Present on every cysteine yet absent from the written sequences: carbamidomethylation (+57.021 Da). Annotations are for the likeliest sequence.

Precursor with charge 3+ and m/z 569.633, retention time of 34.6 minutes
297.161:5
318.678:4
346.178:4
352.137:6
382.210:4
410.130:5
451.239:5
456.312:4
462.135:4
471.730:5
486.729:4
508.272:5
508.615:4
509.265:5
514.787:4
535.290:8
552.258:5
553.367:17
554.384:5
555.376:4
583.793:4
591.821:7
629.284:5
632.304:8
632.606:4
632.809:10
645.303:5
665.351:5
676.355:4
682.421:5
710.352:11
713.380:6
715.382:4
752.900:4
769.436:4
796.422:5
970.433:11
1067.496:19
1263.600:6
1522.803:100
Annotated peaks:
m/z 1522.803: y13
m/z 553.367: y5
m/z 713.380: y12++
m/z 682.421: y6
m/z 508.272: y13+++
m/z 645.303: b6-H2O
m/z 456.312: y4
m/z 769.436: y7
m/z 752.900: y13-H2O++
Plausible peptides:
1) SPPPFHQFSEPPVIK, probability 0.90
Modified residues: none; Elemental formula: C82H119N19O21; Calculated monoisotopic mass: 1705.8828 Da; Share of listed intensity explained: 45%; Cleavages seen: 6 of 14; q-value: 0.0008; Organism: Caulobacter vibrioides; Measured neutral mass: 1705.877 Da; Order not fixed by the main ion series: S1-P2, P4-F8, P12-K15

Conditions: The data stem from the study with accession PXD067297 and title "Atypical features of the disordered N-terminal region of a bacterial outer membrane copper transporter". The sample was prepared from Caulobacter vibrioides NA1000. Sample details: strain: NA1000; medium: PYE. The digest was prepared with trypsin. Instrument | timsTOF Pro.